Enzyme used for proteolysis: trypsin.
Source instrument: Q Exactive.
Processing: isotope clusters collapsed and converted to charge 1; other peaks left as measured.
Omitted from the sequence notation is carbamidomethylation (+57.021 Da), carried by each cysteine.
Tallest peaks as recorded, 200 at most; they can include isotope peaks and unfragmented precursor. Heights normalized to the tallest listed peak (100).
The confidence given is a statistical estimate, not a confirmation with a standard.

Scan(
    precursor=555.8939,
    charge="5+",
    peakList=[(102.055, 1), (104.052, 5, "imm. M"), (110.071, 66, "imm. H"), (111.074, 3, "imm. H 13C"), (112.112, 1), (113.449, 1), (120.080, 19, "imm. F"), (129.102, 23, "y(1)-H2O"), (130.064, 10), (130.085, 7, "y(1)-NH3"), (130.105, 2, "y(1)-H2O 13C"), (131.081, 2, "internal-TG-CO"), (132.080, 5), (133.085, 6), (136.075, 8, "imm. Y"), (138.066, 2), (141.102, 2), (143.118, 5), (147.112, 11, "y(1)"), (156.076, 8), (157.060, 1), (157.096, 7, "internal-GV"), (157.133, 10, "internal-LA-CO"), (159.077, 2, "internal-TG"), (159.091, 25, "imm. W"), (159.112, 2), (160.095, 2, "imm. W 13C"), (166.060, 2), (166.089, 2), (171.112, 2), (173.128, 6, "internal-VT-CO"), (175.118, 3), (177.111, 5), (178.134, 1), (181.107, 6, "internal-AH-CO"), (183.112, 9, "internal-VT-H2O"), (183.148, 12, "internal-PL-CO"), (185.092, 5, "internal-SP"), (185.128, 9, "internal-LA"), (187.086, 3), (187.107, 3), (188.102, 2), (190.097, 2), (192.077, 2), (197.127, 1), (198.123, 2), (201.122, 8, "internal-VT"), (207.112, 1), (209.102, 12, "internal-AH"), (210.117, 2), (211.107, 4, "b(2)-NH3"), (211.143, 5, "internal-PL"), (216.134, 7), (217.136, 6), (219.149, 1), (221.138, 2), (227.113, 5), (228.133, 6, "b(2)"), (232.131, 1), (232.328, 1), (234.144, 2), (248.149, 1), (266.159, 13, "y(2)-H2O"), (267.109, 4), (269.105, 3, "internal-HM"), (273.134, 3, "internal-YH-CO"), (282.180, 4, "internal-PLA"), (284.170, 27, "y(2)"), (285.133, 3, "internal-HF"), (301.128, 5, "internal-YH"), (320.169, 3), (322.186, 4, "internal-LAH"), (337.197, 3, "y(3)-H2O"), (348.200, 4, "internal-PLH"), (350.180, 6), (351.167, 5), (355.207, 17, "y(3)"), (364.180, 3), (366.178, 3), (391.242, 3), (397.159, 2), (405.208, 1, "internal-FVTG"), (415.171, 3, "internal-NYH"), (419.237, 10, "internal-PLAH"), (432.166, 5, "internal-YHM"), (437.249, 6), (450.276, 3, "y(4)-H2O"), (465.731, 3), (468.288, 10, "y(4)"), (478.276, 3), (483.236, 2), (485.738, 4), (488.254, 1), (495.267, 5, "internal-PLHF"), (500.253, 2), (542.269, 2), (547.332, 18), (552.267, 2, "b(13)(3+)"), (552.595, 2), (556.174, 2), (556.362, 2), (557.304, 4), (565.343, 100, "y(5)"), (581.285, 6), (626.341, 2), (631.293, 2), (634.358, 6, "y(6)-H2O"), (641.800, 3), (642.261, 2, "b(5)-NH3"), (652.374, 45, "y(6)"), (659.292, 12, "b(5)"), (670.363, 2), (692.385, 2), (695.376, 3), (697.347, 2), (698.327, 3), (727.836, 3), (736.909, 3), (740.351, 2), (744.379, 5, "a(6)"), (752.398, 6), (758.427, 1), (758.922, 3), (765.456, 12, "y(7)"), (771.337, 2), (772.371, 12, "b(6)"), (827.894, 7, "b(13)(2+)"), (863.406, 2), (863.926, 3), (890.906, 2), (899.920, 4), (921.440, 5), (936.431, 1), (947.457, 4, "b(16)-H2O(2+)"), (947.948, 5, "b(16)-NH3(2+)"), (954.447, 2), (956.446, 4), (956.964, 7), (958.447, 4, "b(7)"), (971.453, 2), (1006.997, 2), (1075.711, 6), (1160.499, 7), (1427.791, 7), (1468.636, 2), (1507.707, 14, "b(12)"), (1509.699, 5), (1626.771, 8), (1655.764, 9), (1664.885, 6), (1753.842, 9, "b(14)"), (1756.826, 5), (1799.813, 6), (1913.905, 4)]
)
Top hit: LNYHMLWSDPLHFVTGVLSPLAHK, probability 0.99
Formula: C131H195N33O32S
Theoretical neutral mass: 2774.4367 Da
Backbone bonds with an ion: 14 of 23
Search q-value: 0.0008
Observed mass: 2774.433 Da
Residues whose order the peaks leave open: L1-N2, Y3-M5, S8-H12, T15-V17